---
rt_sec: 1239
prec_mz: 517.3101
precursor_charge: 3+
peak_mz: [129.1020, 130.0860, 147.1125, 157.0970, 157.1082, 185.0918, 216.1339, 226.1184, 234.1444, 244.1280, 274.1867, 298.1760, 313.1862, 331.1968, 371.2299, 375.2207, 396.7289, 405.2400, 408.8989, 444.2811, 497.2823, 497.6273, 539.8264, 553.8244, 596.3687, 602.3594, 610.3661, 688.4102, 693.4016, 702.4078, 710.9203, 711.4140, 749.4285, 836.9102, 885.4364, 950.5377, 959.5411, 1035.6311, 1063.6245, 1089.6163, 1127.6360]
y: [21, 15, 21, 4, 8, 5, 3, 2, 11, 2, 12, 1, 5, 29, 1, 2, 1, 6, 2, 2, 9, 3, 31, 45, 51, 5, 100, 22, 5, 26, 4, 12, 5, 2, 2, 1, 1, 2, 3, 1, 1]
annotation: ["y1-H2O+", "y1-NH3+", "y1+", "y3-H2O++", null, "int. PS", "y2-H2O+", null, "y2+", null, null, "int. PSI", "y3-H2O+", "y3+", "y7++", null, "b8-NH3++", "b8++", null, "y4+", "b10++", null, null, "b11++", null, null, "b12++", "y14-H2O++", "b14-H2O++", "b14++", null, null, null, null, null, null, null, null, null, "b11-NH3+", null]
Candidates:
1. RPAVASARPSILPSK	highly likely, 90%
Modified residues: none
Chemical formula: C68H120N22O19
Theoretical neutral mass: 1548.9100 Da
Precursor error: -1.0 ppm
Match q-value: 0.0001

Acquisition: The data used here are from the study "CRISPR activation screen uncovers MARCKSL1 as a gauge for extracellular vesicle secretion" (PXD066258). Biological source: Homo sapiens. The sample was digested using trypsin. Fragmentation was carried out by HCD.